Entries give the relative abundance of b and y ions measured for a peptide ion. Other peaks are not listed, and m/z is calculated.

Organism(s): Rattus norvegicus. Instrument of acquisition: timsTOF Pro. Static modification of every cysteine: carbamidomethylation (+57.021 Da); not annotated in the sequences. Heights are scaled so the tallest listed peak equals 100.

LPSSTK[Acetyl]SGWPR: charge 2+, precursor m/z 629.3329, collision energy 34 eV
#1 Masse 211.144 Int. 61 "b2"
#2 Masse 272.172 Int. 37 "y2"
#3 Masse 298.176 Int. 30 "b3"
#4 Masse 385.208 Int. 59 "b4"
#5 Masse 458.251 Int. 37 "y3"
#6 Masse 486.256 Int. 26 "b5"
#7 Masse 515.273 Int. 43 "y4"
#8 Masse 602.305 Int. 68 "y5"
#9 Masse 656.361 Int. 19 "b6"
#10 Masse 743.393 Int. 5 "b7"
#11 Masse 772.410 Int. 97 "y6"
#12 Masse 800.415 Int. 27 "b8"
#13 Masse 873.458 Int. 36 "y7"
#14 Masse 960.490 Int. 50 "y8"
#15 Masse 986.494 Int. 33 "b9"
#16 Masse 1047.522 Int. 100 "y9"
#17 Masse 1083.547 Int. 25 "b10"
#18 Masse 1144.575 Int. 36 "y10"

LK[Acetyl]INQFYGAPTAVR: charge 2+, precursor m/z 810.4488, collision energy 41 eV
#1 Masse 274.187 Int. 8 "y2"
#2 Masse 284.197 Int. 67 "b2"
#3 Masse 345.224 Int. 28 "y3"
#4 Masse 397.281 Int. 45 "b3"
#5 Masse 446.272 Int. 16 "y4"
#6 Masse 511.324 Int. 25 "b4"
#7 Masse 543.325 Int. 54 "y5"
#8 Masse 614.362 Int. 31 "y6"
#9 Masse 639.382 Int. 20 "b5"
#10 Masse 671.383 Int. 100 "y7"
#11 Masse 786.451 Int. 24 "b6"
#12 Masse 834.447 Int. 90 "y8"
#13 Masse 949.514 Int. 19 "b7"
#14 Masse 981.515 Int. 27 "y9"
#15 Masse 1006.536 Int. 16 "b8"
#16 Masse 1077.573 Int. 23 "b9"
#17 Masse 1109.574 Int. 30 "y10"
#18 Masse 1223.617 Int. 46 "y11"
#19 Masse 1336.701 Int. 20 "y12"
#20 Masse 1346.710 Int. 24 "b12"
#21 Masse 1445.779 Int. 9 "b13"

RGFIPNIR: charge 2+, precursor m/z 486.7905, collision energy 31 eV
#1 Masse 288.203 Int. 29 "y2"
#2 Masse 361.198 Int. 25 "b3"
#3 Masse 474.282 Int. 100 "b4"
#4 Masse 499.299 Int. 47 "y4"
#5 Masse 612.383 Int. 41 "y5"
#6 Masse 685.378 Int. 28 "b6"
#7 Masse 759.451 Int. 11 "y6"
#8 Masse 798.462 Int. 18 "b7"
#9 Masse 816.473 Int. 43 "y7"

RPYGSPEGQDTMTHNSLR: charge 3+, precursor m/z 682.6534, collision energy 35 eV
#1 Masse 422.701 Int. 70 "b8^2"
#2 Masse 429.716 Int. 56 "y7^2"
#3 Masse 480.240 Int. 53 "y8^2"
#4 Masse 489.278 Int. 57 "y4"
#5 Masse 544.244 Int. 45 "b10^2"
#6 Masse 561.278 Int. 34 "b5"
#7 Masse 594.768 Int. 100 "b11^2"
#8 Masse 626.337 Int. 59 "y5"
#9 Masse 727.385 Int. 21 "y6"
#10 Masse 787.373 Int. 37 "b7"
#11 Masse 844.395 Int. 38 "b8"
#12 Masse 858.425 Int. 38 "y7"
#13 Masse 959.473 Int. 46 "y8"
#14 Masse 972.453 Int. 46 "b9"
#15 Masse 1087.480 Int. 45 "b10"
#16 Masse 1188.528 Int. 43 "b11"
#17 Masse 1388.622 Int. 8 "y12"

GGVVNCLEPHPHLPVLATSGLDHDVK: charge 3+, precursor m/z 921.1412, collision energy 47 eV
#1 Masse 246.181 Int. 100 "y2"
#2 Masse 361.208 Int. 8 "y3"
#3 Masse 486.243 Int. 74 "y9^2"
#4 Masse 587.261 Int. 83 "b6"
#5 Masse 649.309 Int. 58 "b12^2"
#6 Masse 732.906 Int. 60 "y14^2"
#7 Masse 783.400 Int. 46 "y7"
#8 Masse 801.436 Int. 64 "y15^2"
#9 Masse 829.387 Int. 9 "b8"
#10 Masse 849.962 Int. 22 "y16^2"
#11 Masse 870.432 Int. 53 "y8"
#12 Masse 946.496 Int. 29 "b18^2"
#13 Masse 967.018 Int. 41 "y18^2"
#14 Masse 971.479 Int. 45 "y9"
#15 Masse 1042.516 Int. 35 "y10"
#16 Masse 1063.499 Int. 17 "b10"
#17 Masse 1088.081 Int. 55 "y20^2"
#18 Masse 1155.600 Int. 28 "y11"
#19 Masse 1168.097 Int. 53 "y21^2"
#20 Masse 1225.118 Int. 48 "y22^2"
#21 Masse 1351.722 Int. 26 "y13"
#22 Masse 1352.697 Int. 16 "y25^2"
#23 Masse 1410.695 Int. 31 "b13"

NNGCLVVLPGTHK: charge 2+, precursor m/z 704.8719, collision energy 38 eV
#1 Masse 539.294 Int. 100 "y5"
#2 Masse 652.378 Int. 36 "y6"
#3 Masse 751.446 Int. 52 "y7"
#4 Masse 850.515 Int. 55 "y8"
#5 Masse 963.599 Int. 29 "y9"
#6 Masse 1123.629 Int. 29 "y10"

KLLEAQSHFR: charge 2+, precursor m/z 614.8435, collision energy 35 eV
#1 Masse 322.187 Int. 26 "y2"
#2 Masse 459.246 Int. 55 "y3"
#3 Masse 484.313 Int. 27 "b4"
#4 Masse 546.278 Int. 37 "y4"
#5 Masse 555.350 Int. 36 "b5"
#6 Masse 674.337 Int. 30 "y5"
#7 Masse 745.374 Int. 52 "y6"
#8 Masse 874.417 Int. 50 "y7"
#9 Masse 987.501 Int. 100 "y8"
#10 Masse 1054.568 Int. 45 "b9"
#11 Masse 1100.585 Int. 10 "y9"

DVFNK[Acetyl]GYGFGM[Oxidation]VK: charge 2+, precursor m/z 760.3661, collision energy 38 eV
#1 Masse 215.103 Int. 47 "b2"
#2 Masse 246.181 Int. 23 "y2"
#3 Masse 362.171 Int. 33 "b3"
#4 Masse 393.217 Int. 40 "y3"
#5 Masse 450.238 Int. 35 "y4"
#6 Masse 476.214 Int. 48 "b4"
#7 Masse 597.307 Int. 12 "y5"
#8 Masse 646.320 Int. 49 "b5"
#9 Masse 654.328 Int. 48 "y6"
#10 Masse 703.341 Int. 26 "b6"
#11 Masse 817.391 Int. 37 "y7"
#12 Masse 866.404 Int. 22 "b7"
#13 Masse 874.413 Int. 100 "y8"
#14 Masse 1044.518 Int. 51 "y9"
#15 Masse 1070.494 Int. 20 "b9"
#16 Masse 1127.516 Int. 51 "b10"
#17 Masse 1158.561 Int. 4 "y10"
#18 Masse 1305.630 Int. 10 "y11"

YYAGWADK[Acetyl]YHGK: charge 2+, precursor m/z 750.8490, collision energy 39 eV
#1 Masse 327.134 Int. 100 "b2"
#2 Masse 341.193 Int. 66 "y3"
#3 Masse 398.171 Int. 70 "b3"
#4 Masse 455.193 Int. 66 "b4"
#5 Masse 504.257 Int. 22 "y4"
#6 Masse 641.272 Int. 22 "b5"
#7 Masse 674.362 Int. 58 "y5"
#8 Masse 712.309 Int. 42 "b6"
#9 Masse 789.389 Int. 89 "y6"
#10 Masse 827.336 Int. 13 "b7"
#11 Masse 860.426 Int. 74 "y7"
#12 Masse 997.441 Int. 27 "b8"
#13 Masse 1046.505 Int. 32 "y8"
#14 Masse 1103.527 Int. 80 "y9"
#15 Masse 1160.505 Int. 11 "b9"
#16 Masse 1174.564 Int. 72 "y10"
#17 Masse 1297.564 Int. 18 "b10"
#18 Masse 1337.627 Int. 14 "y11"

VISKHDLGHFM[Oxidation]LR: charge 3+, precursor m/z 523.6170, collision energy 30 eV
#1 Masse 213.160 Int. 24 "b2"
#2 Masse 288.203 Int. 23 "y2"
#3 Masse 360.187 Int. 30 "y5^2"
#4 Masse 388.697 Int. 7 "y6^2"
#5 Masse 435.238 Int. 15 "y3"
#6 Masse 445.239 Int. 17 "y7^2"
#7 Masse 494.272 Int. 12 "b9^2"
#8 Masse 502.753 Int. 16 "y8^2"
#9 Masse 571.282 Int. 100 "y9^2"
#10 Masse 582.307 Int. 50 "y4"
#11 Masse 635.330 Int. 52 "y10^2"
#12 Masse 678.846 Int. 76 "y11^2"
#13 Masse 680.373 Int. 33 "b6"
#14 Masse 719.366 Int. 32 "y5"
#15 Masse 735.388 Int. 39 "y12^2"
#16 Masse 776.387 Int. 18 "y6"
#17 Masse 793.457 Int. 16 "b7"
#18 Masse 850.478 Int. 14 "b8"
#19 Masse 889.471 Int. 29 "y7"
#20 Masse 1004.498 Int. 25 "y8"
#21 Masse 1141.557 Int. 12 "y9"

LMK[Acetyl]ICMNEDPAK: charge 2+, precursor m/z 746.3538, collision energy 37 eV
#1 Masse 245.132 Int. 54 "b2"
#2 Masse 315.203 Int. 45 "y3"
#3 Masse 415.237 Int. 100 "b3"
#4 Masse 430.230 Int. 40 "y4"
#5 Masse 528.321 Int. 36 "b4"
#6 Masse 559.272 Int. 25 "y5"
#7 Masse 673.315 Int. 54 "y6"
#8 Masse 688.352 Int. 13 "b5"
#9 Masse 804.356 Int. 57 "y7"
#10 Masse 819.393 Int. 24 "b6"
#11 Masse 933.435 Int. 4 "b7"
#12 Masse 964.386 Int. 63 "y8"
#13 Masse 1062.478 Int. 32 "b8"
#14 Masse 1077.470 Int. 31 "y9"
#15 Masse 1177.505 Int. 11 "b9"
#16 Masse 1247.576 Int. 23 "y10"
#17 Masse 1378.616 Int. 16 "y11"

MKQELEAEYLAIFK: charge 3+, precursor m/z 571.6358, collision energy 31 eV
#1 Masse 294.181 Int. 68 "y2"
#2 Masse 407.265 Int. 100 "y3"
#3 Masse 478.302 Int. 46 "y4"
#4 Masse 517.244 Int. 56 "b4"
#5 Masse 591.386 Int. 71 "y5"
#6 Masse 630.328 Int. 93 "b5"
#7 Masse 754.450 Int. 90 "y6"
#8 Masse 759.371 Int. 68 "b6"
#9 Masse 830.408 Int. 66 "b7"
#10 Masse 883.492 Int. 52 "y7"
#11 Masse 954.529 Int. 34 "y8"
#12 Masse 959.450 Int. 32 "b8"
#13 Masse 1083.572 Int. 10 "y9"
#14 Masse 1122.514 Int. 57 "b9"